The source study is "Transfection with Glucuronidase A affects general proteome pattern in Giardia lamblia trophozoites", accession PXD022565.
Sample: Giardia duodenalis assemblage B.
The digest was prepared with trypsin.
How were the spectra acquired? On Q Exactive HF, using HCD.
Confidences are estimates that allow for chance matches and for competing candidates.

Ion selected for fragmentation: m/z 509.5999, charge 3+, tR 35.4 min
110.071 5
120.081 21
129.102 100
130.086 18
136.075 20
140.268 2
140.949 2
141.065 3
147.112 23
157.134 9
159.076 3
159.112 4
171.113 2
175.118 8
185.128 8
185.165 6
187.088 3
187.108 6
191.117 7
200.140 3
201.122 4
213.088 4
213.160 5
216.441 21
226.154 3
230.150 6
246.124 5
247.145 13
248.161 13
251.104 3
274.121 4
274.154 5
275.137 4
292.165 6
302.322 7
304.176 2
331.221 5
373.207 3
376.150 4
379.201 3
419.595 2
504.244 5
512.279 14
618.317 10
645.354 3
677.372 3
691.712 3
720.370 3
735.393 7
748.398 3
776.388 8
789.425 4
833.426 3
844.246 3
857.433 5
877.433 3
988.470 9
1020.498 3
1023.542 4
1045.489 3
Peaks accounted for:
120.081	immonium F
129.102	y1-H2O
130.086	y1-NH3
136.075	immonium Y
147.112	y1
230.150	y2-H2O
248.161	y2
274.154	b2-H2O
275.137	b2-NH3
292.165	b2
376.150	int YPD
379.201	y3
504.244	b4
512.279	y8 2+
618.317	y10 2+
1023.542	y8
Rank 1: KYPDFRPMLMTK
ID confidence: very strong
PTMs: none; Chemical formula: C70H111N17O17S2; Error: -0.4 ppm; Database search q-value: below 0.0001; Protein's organism: Giardia duodenalis